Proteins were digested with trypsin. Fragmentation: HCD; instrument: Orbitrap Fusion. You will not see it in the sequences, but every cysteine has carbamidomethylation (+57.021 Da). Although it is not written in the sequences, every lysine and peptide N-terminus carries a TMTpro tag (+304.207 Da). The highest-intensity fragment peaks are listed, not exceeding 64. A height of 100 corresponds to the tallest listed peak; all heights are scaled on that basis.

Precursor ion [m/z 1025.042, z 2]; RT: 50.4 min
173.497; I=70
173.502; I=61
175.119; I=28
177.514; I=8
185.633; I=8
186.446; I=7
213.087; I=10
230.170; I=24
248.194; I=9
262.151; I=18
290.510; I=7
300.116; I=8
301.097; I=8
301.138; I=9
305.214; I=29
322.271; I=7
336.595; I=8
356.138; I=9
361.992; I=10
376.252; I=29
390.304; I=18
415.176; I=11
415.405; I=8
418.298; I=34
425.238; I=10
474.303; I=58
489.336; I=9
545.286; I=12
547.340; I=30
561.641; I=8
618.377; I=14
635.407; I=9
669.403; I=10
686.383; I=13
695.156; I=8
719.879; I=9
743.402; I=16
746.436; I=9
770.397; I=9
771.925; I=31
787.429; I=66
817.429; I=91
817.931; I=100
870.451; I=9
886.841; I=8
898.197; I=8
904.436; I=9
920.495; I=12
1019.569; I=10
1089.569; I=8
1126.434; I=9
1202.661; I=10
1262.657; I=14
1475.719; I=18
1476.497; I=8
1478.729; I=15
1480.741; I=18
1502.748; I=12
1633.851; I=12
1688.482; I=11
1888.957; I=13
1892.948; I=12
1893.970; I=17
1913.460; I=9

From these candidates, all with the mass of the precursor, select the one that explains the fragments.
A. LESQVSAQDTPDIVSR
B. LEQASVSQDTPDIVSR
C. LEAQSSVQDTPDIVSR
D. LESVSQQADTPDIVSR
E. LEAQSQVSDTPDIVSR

C, namely LEAQSSVQDTPDIVSR.

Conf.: 99%
Explained peaks: 175.119 y1, 262.151 y2, 474.303 y4, 686.383 y6, 787.429 y7, 1502.748 y14, 418.298 b1, 547.340 b2, 618.377 b3, 746.436 b4, 920.495 b6, 1019.569 b7, 1262.657 b9, 770.397 y7-NH3, 390.304 a1, 425.238 int(PDIV), 305.214 intact tag